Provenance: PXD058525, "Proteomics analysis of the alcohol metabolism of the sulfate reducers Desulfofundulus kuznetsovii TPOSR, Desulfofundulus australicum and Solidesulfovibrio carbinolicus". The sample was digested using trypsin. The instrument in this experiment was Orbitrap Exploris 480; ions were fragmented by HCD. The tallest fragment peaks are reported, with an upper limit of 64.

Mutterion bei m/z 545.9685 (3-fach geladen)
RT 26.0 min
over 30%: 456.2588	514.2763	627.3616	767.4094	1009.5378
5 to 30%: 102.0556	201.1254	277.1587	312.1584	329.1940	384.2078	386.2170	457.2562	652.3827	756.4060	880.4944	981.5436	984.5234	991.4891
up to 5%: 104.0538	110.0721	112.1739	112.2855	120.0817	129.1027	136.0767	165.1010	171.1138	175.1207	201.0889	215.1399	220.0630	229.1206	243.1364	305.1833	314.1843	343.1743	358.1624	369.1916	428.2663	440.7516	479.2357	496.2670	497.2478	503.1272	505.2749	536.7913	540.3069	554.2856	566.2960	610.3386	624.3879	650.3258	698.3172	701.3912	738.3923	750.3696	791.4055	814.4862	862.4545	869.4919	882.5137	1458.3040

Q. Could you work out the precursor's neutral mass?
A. The m/z less the proton mass (1.00728), all multiplied by 3, is 1634.884 Da.

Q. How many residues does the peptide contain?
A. 16 residues.

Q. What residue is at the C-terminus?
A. That is arginine (R).

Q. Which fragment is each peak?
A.
y1 +R 175.1207
y3 +PG 329.1940
y3^2+ 165.1010
y4 +G 386.2170
y5 +A 457.2562
y6 +G 514.2763
y7 +L 627.3616
y7^2+ 314.1843
y8 +E 756.4060
y9 +I 869.4919
y10 +D 984.5234
b3 +RGE 343.1743
b4 +I 456.2588
b5^2+ +P 277.1587
b6 +V 652.3827
b7 +D 767.4094
b7^2+ 384.2078
b8 +I 880.4944
b8^2+ 440.7516
b9 +E 1009.5378
b9^2+ 505.2749
y4-17 369.1916
y6-17 497.2478
y7-17 610.3386
y8-18 738.3923
b9-18^2+ 496.2670
a4 428.2663
a6 624.3879
a9 981.5436
internal LG 171.1138
internal DI-28 201.1254
internal EI-28 215.1399
internal DI 229.1206
internal EI 243.1364
internal PVD 312.1584
internal DIE 358.1624
internal PVDIE 554.2856
E immonium 102.0556

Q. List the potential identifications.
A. RGEIPVDIELGAGPGR (prob. 99%)